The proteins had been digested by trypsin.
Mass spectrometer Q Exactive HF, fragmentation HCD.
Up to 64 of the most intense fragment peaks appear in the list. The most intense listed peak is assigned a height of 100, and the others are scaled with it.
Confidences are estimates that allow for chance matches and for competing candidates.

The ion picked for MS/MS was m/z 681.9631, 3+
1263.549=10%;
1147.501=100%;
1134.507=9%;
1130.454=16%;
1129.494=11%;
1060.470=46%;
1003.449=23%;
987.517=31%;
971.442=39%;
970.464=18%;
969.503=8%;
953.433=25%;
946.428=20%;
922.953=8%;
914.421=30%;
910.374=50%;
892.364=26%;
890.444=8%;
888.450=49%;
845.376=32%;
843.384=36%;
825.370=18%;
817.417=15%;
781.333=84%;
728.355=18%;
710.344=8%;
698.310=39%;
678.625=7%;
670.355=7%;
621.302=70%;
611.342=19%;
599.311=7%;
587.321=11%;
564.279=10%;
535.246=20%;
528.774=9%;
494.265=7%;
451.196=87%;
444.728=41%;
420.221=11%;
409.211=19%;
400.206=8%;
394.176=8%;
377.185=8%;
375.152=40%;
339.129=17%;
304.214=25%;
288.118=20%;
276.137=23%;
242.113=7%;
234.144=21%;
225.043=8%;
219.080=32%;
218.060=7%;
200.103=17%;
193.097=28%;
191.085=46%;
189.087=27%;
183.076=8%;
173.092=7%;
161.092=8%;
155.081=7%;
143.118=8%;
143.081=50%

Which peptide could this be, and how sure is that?
EDVREVN(deam)AGYEC(cam)GIGC(cam)SK
Match confidence: 0.99

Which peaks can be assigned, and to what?
y2 (234.144), y3 (394.176), y4 (451.196), y5 (564.279), y6 (621.302), y7 (781.333), y8 (910.374), y10 (1130.454), b6 (728.355), b7 (843.384), b8 (914.421), b9 (971.442), b10 (1134.507), b11 (1263.549), y8-H2O (892.364), b4-NH3 2+ (242.113), b6-H2O (710.344), b7-H2O (825.370), b9-H2O (953.433)